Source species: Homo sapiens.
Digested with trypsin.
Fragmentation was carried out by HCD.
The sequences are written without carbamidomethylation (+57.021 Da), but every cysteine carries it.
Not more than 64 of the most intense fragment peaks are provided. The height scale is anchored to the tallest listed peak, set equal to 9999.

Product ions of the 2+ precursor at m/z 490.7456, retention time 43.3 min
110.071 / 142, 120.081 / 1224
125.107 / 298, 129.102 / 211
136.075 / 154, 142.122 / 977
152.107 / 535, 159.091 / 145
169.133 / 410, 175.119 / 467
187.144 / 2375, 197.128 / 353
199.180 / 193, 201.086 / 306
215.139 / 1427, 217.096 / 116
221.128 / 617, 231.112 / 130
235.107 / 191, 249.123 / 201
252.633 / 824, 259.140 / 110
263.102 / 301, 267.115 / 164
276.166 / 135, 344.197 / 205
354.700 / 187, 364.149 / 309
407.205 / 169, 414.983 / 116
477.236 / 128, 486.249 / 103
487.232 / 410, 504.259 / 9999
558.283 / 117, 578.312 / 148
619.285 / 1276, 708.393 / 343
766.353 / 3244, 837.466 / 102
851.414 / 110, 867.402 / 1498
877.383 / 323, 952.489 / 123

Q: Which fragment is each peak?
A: 120.081 = immonium F, 175.119 = y1, 187.144 = a2, 197.128 = b2-H2O, 215.139 = b2, 221.128 = internal TF-CO, 231.112 = internal TF-H2O, 235.107 = internal FD-CO, 249.123 = internal TF, 252.633 = y4 2+, 259.140 = y2-NH3, 263.102 = internal FD, 276.166 = y2, 344.197 = b3-H2O, 364.149 = internal TFD, 407.205 = y3, 477.236 = b4, 486.249 = y4-H2O, 487.232 = y4-NH3, 504.259 = y4, 619.285 = y5, 766.353 = y6, 867.402 = y7

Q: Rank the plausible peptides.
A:
- LTFDPMTR | 99%

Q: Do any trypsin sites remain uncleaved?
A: None present.

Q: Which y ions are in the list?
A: y1, y2, y3, y4, y5, y6 and y7.

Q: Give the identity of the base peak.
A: The peak at m/z 504.259 is y4: the last 4 residues (PMTR), charge 1+.